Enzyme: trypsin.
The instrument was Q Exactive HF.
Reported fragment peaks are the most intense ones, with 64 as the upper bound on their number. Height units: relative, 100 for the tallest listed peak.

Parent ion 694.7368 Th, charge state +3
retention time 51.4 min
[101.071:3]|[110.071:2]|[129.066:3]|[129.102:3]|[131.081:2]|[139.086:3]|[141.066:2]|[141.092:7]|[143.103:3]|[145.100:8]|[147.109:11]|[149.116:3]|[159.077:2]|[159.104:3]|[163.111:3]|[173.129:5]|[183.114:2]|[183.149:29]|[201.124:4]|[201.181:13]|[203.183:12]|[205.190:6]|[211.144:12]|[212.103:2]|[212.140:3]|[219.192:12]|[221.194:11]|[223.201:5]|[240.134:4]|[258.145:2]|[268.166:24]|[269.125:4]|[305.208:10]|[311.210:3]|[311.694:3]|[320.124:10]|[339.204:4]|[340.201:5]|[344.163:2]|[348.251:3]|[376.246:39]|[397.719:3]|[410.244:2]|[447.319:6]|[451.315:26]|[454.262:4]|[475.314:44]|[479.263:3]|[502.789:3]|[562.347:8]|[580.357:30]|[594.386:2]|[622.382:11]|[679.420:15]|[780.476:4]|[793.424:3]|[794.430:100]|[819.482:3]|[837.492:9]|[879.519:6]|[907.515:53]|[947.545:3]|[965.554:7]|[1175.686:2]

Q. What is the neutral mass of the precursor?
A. From (m/z − 1.00728) × 3 we get 2081.189 Da.

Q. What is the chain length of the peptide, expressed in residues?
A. The peptide has 15 residues.

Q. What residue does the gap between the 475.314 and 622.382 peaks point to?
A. The gap equals 147.068 and corresponds to phenylalanine (F), which has a residue mass of 147.068.

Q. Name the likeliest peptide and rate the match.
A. (itraq8)-AVFGDLPLGAGTVEK(itraq8)
Estimated confidence: very strong, 99%

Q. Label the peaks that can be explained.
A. 101.071 [internal GA-CO], 129.066 [internal GA], 131.081 [internal GT-CO], 141.066 [internal GT-H2O], 159.077 [internal GT], 173.129 [internal TV-CO], 183.149 [internal LP-CO], 201.124 [internal TV], 211.144 [internal LP], 240.134 [internal GTV-H2O], 258.145 [internal GTV], 268.166 [internal PLG], 320.124 [internal FGD], 348.251 [a1], 376.246 [b1], 410.244 [y5-H2O^2], 447.319 [a2], 451.315 [y1], 475.314 [b2], 562.347 [y2-H2O], 580.357 [y2], 594.386 [a3], 622.382 [b3], 679.420 [y3], 780.476 [y4], 794.430 [b5], 819.482 [y5-H2O], 837.492 [y5], 879.519 [a6], 907.515 [b6], 947.545 [y7-H2O], 965.554 [y7], 1175.686 [y9]